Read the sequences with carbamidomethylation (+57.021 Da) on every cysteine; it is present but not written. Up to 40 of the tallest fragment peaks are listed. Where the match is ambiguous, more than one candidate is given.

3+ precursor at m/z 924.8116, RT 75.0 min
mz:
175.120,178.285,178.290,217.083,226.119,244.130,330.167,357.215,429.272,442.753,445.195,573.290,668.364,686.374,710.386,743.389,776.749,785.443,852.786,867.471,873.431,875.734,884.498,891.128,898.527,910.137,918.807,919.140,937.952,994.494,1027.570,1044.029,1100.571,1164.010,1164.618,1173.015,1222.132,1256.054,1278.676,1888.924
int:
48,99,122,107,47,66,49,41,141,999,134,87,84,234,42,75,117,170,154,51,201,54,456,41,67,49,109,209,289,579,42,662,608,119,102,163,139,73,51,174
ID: TDLDKLVIEMETNGTIDPE[Methyl]EAIRR
Match probability: 0.15
Other possibilities: TDLDKLVIEMETNGTIDPEE[Methyl]AIRR 0.15; TDLDKLVIEMETNGTIDPEEAIR[Methyl]R 0.10
Too few site-determining ions to place the modification firmly.
Observed mass: 2771.413 Da
Peak identities (first sequence):
- 175.120: y(1)
- 217.083: b(2)
- 244.130: int DK
- 330.167: b(3)
- 357.215: int LDK
- 442.753: y(7)++
- 445.195: b(4)
- 573.290: b(5)
- 668.364: b(6)-H2O
- 686.374: b(6)
- 710.386: int PE[Methyl]EAIR
- 743.389: y(13)++
- 785.443: b(7)
- 852.786: y(22)+++
- 867.471: y(7)-NH3
- 873.431: y(15)++
- 884.498: y(7)
- 891.128: y(23)+++
- 898.527: b(8)
- 918.807: p-H2O+++
- 919.140: p-NH3+++
- 937.952: y(16)++
- 994.494: y(17)++
- 1027.570: b(9)
- 1044.029: y(18)++
- 1100.571: y(19)++
- 1164.618: y(20)++
- 1222.132: y(21)++
- 1278.676: y(22)++
- 1888.924: b(17)

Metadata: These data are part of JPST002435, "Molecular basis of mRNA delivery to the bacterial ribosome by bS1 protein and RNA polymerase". This sample is of Escherichia coli origin. Enzyme used for proteolysis: trypsin. MS/MS on Orbitrap Fusion Lumos, fragmentation by HCD.